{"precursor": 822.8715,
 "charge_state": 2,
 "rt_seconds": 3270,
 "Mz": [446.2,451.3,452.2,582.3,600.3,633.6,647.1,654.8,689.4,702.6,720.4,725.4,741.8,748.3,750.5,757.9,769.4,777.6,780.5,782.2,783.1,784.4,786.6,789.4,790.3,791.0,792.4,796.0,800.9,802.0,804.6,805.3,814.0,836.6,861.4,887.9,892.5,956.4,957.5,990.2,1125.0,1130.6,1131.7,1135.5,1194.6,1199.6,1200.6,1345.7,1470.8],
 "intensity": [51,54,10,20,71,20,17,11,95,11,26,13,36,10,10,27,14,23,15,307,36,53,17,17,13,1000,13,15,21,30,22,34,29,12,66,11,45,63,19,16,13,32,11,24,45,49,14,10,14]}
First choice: [+229.1629]-TDGADGDM[+15.9949]ADLYR (60%)
Fragment assignments: {"b5": 689.4, "y11²⁺": 600.3, "b7": 861.4, "y8": 956.4, "y3": 451.3, "y6": 784.4, "b2": 446.2, "y11": 1199.6, "b10": 1194.6, "precursor-H2O²⁺": 814.0, "y8 iso1": 957.5, "y11 iso1": 1200.6, "y3 iso1": 452.2}

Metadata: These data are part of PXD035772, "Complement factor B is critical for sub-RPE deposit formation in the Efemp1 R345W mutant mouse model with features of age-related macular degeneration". The sample was sourced from Mus musculus. For digestion, trypsin was used. The fragmentation method was CID, and the measurements were made on Orbitrap Fusion Lumos. Fragment m/z values are accurate only to about 0.5.